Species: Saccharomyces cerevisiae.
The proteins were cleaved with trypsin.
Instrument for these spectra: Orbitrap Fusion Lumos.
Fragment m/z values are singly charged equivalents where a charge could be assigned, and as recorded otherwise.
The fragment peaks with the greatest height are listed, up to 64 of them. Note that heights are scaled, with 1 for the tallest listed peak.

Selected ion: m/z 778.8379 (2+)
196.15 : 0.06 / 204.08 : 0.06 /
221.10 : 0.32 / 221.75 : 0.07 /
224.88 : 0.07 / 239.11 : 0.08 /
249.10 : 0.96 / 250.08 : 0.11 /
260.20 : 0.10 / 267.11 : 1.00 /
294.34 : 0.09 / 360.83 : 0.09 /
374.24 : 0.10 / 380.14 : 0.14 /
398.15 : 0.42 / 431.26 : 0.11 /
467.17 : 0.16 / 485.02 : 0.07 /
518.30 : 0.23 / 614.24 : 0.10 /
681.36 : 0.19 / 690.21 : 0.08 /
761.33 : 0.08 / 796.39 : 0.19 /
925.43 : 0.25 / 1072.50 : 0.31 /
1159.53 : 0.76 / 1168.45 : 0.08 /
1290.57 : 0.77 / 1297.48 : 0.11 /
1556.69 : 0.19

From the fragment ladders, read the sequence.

The uncharged mass of the precursor at m/z 778.8379 (2+) is 1555.661 Da.

y series, C-terminal end first, starting from the mass of water plus a proton (19.018):
y2 260.20: +241.18 = a gap (could be K + L/I, in either order)
y3 374.24: +114.04 = N
y4 431.26: +57.02 = G
y5 518.30: +87.04 = S
y6 681.36: +163.06 = Y
y7 796.39: +115.03 = D
y8 925.43: +129.04 = E
y9 1072.50: +147.07 = F
y10 1159.53: +87.03 = S
y11 1290.57: +131.04 = M
Last y -> MH+ (whole peptide): 266.10 = a gap (could be E + H, in either order)

The b series goes from the N-terminus, and its starting value is a proton (1.007):
b2 267.11: +266.10 = a gap (could be E + H, in either order)
b3 398.15: +131.04 = M
b? 1297.48: +899.33 = residues left unassigned
(MH+ - H2O) less the final b ion: 241.18 = a gap (could be K + L/I, in either order)

That gives <gap 266.10>MSFEDYSGN<gap 241.18>; these steps do not settle the rest.

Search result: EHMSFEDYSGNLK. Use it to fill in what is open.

EH accounts for the 266.10 gap (calc. 266.102).
LK accounts for the 241.18 gap (calc. 241.179).
Its calculated mass is 1555.661 Da, and the precursor gives 1555.661.

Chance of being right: 99%
Marked peaks: 267.11 is b2 | 249.10 is b2-H2O | 1290.57 is y11 | 1159.53 is y10 | 398.15 is b3 | 1072.50 is y9 | 925.43 is y8 | 518.30 is y5 | 681.36 is y6 | 796.39 is y7 | 467.17 is b4-H2O | 380.14 is b3-H2O | 1297.48 is b11 | 431.26 is y4 | 374.24 is y3 | 260.20 is y2 | 614.24 is b5-H2O | 239.11 is a2